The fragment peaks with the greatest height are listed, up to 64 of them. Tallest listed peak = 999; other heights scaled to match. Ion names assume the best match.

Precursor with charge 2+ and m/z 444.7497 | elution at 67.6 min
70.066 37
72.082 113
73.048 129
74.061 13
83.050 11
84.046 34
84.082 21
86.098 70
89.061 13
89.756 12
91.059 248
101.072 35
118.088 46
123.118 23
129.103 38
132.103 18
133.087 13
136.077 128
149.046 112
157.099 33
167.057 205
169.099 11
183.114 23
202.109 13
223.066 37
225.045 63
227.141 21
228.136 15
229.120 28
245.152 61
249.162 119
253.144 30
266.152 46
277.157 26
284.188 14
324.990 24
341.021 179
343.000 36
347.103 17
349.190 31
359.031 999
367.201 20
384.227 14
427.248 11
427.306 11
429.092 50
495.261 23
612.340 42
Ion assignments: 70.066 immonium P, 72.082 immonium V, 74.061 immonium T, 84.046 immonium Q-NH3, 86.098 immonium L/I, 101.072 immonium Q, 118.088 y1, 136.077 immonium Y, 228.136 y2-H2O, 229.120 y2-NH3, 249.162 a2, 277.157 b2, 612.340 y6
Possible identities:
1) YLPPATQV 90%
Modifications: none; Elemental formula: C42H65N9O12; Calculated mass: 887.4753 Da; Precursor mass error: +10.8 ppm; Intensity explained: 21%; Bond coverage: 2 of 7; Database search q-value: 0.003; Organism: Homo sapiens; Measured neutral mass: 887.485 Da; Stretches of unproven order: Y1-L2, P3-Q7

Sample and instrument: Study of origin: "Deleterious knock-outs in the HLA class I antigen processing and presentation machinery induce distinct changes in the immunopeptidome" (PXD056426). This sample is of Homo sapiens origin. Conditions of this sample: strain: HAP1; material: cultured cells; extract: HLA class I immunopeptides (W6/32 immunoprecipitation). The samples were not digested with a protease. Instrument = Q Exactive HF; fragmentation = HCD.